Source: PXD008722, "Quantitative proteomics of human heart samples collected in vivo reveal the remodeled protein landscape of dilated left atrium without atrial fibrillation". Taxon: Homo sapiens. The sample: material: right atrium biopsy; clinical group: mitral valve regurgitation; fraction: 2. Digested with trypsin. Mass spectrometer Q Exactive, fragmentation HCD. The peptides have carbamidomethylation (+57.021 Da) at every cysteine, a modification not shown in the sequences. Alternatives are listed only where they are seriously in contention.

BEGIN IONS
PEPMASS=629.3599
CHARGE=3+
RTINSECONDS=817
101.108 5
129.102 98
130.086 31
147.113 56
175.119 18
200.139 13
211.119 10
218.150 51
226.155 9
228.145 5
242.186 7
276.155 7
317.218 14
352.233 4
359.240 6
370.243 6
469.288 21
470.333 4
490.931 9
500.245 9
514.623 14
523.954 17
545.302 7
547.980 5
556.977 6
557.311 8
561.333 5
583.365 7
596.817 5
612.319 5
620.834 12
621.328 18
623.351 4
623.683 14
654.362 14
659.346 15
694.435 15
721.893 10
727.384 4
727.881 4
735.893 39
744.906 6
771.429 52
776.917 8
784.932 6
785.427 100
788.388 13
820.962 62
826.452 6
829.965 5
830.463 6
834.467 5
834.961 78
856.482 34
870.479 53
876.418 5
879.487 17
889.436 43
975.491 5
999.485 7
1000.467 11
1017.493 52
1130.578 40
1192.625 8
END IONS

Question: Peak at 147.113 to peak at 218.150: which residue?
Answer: The gap amounts to 71.037; the matching residue is alanine (A) at residue mass 71.037.

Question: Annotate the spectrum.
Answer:
* 147.11 = y1+
* 218.15 = y2+
* 317.22 = y3+
* 1192.63 = y11+
* 596.82 = y11++
* 744.91 = y14++
* 829.97 = y16++
* 228.15 = b2+
* 469.29 = b5+
* 694.44 = b7+
* 561.33 = b11++
* 654.36 = b13++
* 735.89 = b14++
* 785.43 = b15++
* 834.96 = b16++
* 870.48 = b17++
* 129.10 = y1-H2O+
* 130.09 = y1-NH3+
* 200.14 = y2-H2O+
* 820.96 = y16-H2O++
* 211.12 = b2-NH3+
* 727.38 = b14-NH3++
* 776.92 = b15-NH3++
* 826.45 = b16-NH3++
* 623.35 = p-H2O+++
* 623.68 = p-NH3+++
* 226.16 = internal PK
* 101.11 = imm(K)
* 727.88 = b14-NH3++ isotope
* 830.46 = y16++ isotope

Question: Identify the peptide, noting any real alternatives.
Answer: {"ARAVAPKPSSRGEYVVAK": 0.99}

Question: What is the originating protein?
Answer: NADH dehydrogenase [ubiquinone] iron-sulfur protein 7, mitochondrial (NDUFS7, O75251), residues 49 to 66.